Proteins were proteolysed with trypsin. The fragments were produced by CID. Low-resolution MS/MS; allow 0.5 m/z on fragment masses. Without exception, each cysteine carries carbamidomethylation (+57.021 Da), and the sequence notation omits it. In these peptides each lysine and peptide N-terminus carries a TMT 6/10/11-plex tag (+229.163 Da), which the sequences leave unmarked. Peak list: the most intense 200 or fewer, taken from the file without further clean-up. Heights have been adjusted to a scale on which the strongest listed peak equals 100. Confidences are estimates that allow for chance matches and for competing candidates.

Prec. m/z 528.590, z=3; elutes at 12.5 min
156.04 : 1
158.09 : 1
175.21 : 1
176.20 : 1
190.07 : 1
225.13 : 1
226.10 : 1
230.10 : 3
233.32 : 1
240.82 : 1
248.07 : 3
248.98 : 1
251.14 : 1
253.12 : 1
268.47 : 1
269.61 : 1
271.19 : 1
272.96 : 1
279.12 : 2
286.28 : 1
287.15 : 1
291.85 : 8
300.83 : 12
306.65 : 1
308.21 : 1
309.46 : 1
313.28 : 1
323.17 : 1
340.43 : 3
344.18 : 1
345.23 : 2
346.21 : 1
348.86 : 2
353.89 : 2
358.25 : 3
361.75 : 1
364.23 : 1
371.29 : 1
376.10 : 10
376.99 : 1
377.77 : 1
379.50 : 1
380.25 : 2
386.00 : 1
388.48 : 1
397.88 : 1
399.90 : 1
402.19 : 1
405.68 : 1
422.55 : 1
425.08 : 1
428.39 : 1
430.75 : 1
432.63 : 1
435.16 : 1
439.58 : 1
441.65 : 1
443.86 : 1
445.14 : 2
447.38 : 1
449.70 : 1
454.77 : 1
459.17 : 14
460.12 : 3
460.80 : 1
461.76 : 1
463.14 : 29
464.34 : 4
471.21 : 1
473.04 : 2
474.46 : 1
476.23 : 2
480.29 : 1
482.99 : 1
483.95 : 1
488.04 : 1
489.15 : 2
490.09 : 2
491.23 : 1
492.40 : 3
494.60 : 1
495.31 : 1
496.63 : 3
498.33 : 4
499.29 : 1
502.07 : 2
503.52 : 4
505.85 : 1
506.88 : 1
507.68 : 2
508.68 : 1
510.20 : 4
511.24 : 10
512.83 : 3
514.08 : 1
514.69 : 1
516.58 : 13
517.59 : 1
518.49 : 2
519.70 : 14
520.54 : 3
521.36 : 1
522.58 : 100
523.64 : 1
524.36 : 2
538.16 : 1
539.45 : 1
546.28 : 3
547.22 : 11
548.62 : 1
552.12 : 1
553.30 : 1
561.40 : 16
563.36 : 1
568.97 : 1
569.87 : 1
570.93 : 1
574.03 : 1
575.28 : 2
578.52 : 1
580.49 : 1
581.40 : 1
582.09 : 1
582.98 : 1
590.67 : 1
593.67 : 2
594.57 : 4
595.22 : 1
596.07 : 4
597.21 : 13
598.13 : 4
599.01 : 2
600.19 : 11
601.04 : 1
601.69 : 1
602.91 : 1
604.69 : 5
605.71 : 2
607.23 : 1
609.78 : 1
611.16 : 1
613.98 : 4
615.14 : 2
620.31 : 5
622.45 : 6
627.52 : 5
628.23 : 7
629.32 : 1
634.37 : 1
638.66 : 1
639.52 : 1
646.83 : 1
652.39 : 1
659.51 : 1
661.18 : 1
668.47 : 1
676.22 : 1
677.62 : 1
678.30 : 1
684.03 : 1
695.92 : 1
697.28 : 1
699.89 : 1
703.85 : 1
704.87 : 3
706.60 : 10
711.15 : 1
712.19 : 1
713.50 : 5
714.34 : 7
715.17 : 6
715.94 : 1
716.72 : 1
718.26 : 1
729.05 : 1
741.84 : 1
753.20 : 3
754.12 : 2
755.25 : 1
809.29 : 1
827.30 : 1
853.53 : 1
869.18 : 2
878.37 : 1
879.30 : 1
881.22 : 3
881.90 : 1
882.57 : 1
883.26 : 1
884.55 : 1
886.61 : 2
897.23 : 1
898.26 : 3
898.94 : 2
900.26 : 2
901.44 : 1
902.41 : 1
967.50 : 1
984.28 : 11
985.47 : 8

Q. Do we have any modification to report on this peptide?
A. Modifications to report: none.

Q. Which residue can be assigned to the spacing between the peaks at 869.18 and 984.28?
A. Observed difference: 115.10. Matching residue: aspartate (D). Residue mass: 115.03.

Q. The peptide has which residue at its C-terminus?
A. It is lysine (K).

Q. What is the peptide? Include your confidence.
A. DGSGCYDHSK
Confidence: 0.99

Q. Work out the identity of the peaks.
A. [(300.83, "y3²⁺"), (376.10, "y1"), (376.99, "y1 M+1"), (463.14, "y2"), (464.34, "y2 M+1"), (511.24, "y6-NH3²⁺ or y6-H2O²⁺"), (519.70, "y6²⁺"), (522.58, "prec-H2O³⁺"), (546.28, "b4"), (561.40, "b8²⁺"), (600.19, "y3"), (601.04, "y3 M+1"), (604.69, "b9²⁺"), (620.31, "y9²⁺"), (869.18, "b6"), (984.28, "b7"), (985.47, "b7 M+1")]

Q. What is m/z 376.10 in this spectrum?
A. m/z 376.10 is due to y1, that is, the last residue (K), charge 1+.